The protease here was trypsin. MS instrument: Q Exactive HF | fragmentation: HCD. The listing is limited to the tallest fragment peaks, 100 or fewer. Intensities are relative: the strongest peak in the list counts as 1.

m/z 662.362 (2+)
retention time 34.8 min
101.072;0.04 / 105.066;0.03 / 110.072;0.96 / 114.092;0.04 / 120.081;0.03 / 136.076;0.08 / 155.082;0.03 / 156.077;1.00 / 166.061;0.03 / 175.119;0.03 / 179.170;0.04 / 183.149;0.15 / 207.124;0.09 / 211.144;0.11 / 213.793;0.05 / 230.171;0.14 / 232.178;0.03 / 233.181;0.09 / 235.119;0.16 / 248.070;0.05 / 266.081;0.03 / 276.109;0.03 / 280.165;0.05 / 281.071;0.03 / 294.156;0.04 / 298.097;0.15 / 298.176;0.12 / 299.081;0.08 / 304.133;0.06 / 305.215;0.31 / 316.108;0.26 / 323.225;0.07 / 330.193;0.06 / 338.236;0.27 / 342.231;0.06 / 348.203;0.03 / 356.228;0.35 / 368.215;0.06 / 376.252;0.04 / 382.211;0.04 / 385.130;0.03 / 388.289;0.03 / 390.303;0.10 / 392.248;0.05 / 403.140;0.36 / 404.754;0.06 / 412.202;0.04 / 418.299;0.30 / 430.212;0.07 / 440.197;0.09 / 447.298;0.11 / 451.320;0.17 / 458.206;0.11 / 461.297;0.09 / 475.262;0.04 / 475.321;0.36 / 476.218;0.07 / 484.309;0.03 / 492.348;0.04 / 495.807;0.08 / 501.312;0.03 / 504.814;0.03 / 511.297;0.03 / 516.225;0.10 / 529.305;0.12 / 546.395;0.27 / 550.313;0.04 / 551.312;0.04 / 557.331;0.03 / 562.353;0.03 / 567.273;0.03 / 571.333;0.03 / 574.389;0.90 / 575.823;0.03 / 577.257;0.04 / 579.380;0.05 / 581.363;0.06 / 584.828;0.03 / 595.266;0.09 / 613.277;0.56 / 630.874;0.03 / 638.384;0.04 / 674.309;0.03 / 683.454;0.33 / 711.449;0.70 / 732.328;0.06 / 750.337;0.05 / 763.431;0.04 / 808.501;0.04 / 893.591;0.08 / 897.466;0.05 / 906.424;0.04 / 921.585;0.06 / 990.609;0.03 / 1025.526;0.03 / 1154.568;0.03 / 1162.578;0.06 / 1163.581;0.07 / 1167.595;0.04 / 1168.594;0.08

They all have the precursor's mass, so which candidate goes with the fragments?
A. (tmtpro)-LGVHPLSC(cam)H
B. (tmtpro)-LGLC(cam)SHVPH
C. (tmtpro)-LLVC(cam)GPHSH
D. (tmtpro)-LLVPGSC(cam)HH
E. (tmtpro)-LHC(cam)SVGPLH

Choose A, (tmtpro)-LGVHPLSC(cam)H. Matched b and y ions stand at 18 for A, 5 for B, 4 for C, 4 for D and 4 for E.

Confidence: 0.99
Annotated peaks:
156.077,y1
316.108,y2
403.140,y3
516.225,y4
613.277,y5
750.337,y6
906.424,y8
418.299,b1
475.321,b2
574.389,b3
711.449,b4
356.228,b4²⁺
808.501,b5
404.754,b5²⁺
921.585,b6
461.297,b6²⁺
504.814,b7²⁺
584.828,b8²⁺
298.097,y2-H2O
385.130,y3-H2O
595.266,y5-H2O
732.328,y6-H2O
990.609,b7-H2O
495.807,b7-H2O²⁺
575.823,b8-H2O²⁺
390.303,a1
546.395,a3
683.454,a4
893.591,a6
183.149,internal PL-CO
207.124,internal HP-CO
211.144,internal PL
235.119,internal HP
248.070,internal SC(cam)
280.165,internal PLS-H2O
294.156,internal GVH
298.176,internal PLS
348.203,internal HPL
458.206,internal PLSC(cam)
110.072,imm. H
305.215,tag ion